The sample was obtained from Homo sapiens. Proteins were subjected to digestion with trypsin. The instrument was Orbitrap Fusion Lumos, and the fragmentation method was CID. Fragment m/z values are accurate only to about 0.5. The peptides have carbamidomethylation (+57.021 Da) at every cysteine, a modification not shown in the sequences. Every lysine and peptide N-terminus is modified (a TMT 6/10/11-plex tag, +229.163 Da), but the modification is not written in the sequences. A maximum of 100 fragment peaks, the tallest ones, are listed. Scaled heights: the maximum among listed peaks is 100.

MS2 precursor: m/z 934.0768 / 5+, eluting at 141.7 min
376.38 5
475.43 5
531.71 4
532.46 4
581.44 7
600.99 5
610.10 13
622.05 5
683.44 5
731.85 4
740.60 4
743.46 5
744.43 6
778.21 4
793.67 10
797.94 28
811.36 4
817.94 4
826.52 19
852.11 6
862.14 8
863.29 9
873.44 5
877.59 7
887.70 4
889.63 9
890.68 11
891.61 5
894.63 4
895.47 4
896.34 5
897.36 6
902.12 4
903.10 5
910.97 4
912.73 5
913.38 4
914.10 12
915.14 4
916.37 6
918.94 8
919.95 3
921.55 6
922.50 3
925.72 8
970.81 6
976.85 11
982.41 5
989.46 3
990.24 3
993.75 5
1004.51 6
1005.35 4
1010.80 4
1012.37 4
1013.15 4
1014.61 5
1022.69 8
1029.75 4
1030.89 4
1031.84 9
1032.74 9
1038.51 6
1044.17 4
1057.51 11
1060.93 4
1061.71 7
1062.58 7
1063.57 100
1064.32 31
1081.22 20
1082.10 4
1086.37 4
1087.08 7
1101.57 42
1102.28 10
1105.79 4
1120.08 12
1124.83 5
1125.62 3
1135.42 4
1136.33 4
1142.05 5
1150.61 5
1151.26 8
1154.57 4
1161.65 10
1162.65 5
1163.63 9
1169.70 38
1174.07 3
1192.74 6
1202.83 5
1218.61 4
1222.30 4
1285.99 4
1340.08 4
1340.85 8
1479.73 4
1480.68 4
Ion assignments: [(532.46, "y2"), (610.10, "b10^2"), (743.46, "b5"), (890.68, "b6"), (891.61, "b6 M+1"), (976.85, "y24^3"), (1063.57, "y26^3"), (1101.57, "y27^3"), (1161.65, "b9"), (1162.65, "b9 M+1"), (1169.70, "y29^3 or y8-NH3"), (1218.61, "b10"), (1479.73, "b12"), (1480.68, "b12 M+1")]
Peptide candidates:
* LQSGQFGDVGFNPYEPAVDFFSGDVMIHPVTNRPADKR | 90%
Modifications: only the fixed ones; Chemical formula: C205[13C]8H319N53[15N]2O61S; Monoisotopic mass: 4665.3480 Da; Mass error: -0.1 ppm; Share of listed intensity explained: 32%; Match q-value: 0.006; Source protein: Ribosome biogenesis protein BOP1 (BOP1, Q14137); Location: 207-244; Residues the ladder does not order: L1-Q5, G7-V9, P13-Y14, E15-D36, K37-R38